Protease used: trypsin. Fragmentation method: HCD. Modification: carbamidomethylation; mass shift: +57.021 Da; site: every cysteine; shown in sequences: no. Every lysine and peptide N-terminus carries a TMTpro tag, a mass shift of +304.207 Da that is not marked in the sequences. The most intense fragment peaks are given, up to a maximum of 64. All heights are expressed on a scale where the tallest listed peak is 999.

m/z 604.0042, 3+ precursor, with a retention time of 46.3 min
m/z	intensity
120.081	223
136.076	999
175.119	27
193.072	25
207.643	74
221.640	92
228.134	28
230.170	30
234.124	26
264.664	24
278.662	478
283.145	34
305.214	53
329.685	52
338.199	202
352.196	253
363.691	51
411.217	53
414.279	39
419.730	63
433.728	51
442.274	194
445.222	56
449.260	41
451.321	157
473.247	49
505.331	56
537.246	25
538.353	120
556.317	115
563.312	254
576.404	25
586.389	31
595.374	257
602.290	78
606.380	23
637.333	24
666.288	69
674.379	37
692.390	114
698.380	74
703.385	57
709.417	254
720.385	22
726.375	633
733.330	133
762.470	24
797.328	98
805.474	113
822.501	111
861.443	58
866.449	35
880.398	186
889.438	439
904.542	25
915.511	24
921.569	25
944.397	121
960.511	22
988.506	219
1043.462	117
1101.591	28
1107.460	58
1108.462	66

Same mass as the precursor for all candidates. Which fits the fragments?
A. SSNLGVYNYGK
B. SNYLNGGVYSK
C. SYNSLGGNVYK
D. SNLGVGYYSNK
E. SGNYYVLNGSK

Option E.

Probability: 99%
Annotated peaks: {"136.076": "imm(Y)", "228.134": "internal LN", "305.214": "cleaved tag", "451.321": "y1", "538.353": "y2", "563.312": "b3", "595.374": "y3", "692.390": "y4-17", "698.380": "a4", "709.417": "y4", "726.375": "b4", "805.474": "y5-17", "822.501": "y5", "861.443": "a5", "889.438": "b5", "904.542": "y6-17", "921.569": "y6", "960.511": "a6", "988.506": "b6", "1101.591": "b7"}
Probably co-isolated: HNFYFMEM(ox)NTR [z=3] - y1 175.119, y4 537.246, b2 556.317, y5 666.288, b3 703.385, y6 797.328, b4 866.449, y7 944.397, y8 1107.460